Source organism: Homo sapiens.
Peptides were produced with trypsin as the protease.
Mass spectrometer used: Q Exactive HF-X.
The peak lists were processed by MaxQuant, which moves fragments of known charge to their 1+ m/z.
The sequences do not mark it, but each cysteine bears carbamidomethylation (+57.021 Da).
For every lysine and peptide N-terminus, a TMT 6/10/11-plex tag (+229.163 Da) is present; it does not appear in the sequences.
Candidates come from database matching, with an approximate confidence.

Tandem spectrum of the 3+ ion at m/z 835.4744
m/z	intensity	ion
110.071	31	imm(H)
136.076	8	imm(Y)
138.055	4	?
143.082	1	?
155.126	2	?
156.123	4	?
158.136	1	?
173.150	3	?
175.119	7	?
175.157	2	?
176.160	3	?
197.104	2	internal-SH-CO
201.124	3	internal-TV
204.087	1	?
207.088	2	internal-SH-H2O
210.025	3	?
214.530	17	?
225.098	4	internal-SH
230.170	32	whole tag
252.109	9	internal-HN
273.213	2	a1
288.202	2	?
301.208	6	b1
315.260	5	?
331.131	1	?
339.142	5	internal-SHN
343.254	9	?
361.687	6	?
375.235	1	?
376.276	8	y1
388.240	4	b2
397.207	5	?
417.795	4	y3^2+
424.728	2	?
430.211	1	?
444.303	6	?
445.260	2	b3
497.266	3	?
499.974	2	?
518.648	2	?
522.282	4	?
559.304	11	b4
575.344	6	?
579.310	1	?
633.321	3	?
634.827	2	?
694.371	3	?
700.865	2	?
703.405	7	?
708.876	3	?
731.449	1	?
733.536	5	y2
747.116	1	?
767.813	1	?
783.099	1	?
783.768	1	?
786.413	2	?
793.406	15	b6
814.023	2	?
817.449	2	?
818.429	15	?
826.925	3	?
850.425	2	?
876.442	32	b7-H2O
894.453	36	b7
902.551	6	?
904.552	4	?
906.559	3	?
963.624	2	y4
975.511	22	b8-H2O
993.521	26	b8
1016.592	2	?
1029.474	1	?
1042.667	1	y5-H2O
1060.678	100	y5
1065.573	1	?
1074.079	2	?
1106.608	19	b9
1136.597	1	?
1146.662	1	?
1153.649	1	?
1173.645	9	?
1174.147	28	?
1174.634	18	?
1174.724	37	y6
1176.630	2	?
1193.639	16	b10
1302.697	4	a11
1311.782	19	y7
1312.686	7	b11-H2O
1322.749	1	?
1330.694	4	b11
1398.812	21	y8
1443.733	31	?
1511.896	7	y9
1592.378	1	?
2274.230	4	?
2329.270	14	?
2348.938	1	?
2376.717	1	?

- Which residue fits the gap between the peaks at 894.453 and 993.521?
  With a residue mass of 99.068, valine (V) matches the gap of 99.068.

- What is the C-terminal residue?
  K, that is, lysine.

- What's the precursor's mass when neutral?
  The m/z less the proton mass (1.00728), all multiplied by 3, is 2503.401 Da.

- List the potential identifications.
  ASGNYATVISHNPETKK (near certain)

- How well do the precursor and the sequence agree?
  m/z calculated: 835.4741. Resulting error: +0.4 ppm.

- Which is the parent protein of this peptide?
  Large ribosomal subunit protein uL2 (RPL8, P62917), residues 129 to 145.

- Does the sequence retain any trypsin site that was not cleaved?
  1 in total, after K16.

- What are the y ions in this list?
  y1, y2, y3, y4, y5, y6, y7, y8 and y9.